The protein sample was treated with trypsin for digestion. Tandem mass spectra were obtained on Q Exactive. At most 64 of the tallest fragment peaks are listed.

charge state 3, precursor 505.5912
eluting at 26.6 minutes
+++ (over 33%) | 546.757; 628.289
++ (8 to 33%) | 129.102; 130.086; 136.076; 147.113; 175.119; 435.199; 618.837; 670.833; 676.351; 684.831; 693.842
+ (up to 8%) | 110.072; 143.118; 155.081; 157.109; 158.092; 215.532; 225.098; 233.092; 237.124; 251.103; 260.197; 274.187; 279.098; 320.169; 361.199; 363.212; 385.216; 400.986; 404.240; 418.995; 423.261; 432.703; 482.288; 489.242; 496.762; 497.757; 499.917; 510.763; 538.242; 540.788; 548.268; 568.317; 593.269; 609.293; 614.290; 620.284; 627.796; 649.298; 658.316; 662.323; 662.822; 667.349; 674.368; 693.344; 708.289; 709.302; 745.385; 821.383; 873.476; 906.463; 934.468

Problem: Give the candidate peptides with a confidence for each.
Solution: RYDTGDRIDYLK - confident, 99%

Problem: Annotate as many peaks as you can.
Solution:
- y1, 147.113
- y2, 260.197
- y3, 423.261
- y6²⁺, 404.240
- y9²⁺, 540.788
- b2, 320.169
- b3, 435.199
- b5, 593.269
- b6, 708.289
- b7²⁺, 432.703
- b8²⁺, 489.242
- b9²⁺, 546.757
- b10²⁺, 628.289
- b11²⁺, 684.831
- y1-H2O, 129.102
- y1-NH3, 130.086
- y11-H2O²⁺, 670.833
- b9-NH3²⁺, 538.242
- precursor-NH3³⁺, 499.917
- int YD-CO, 251.103
- int YD, 279.098
- imm(Y), 136.076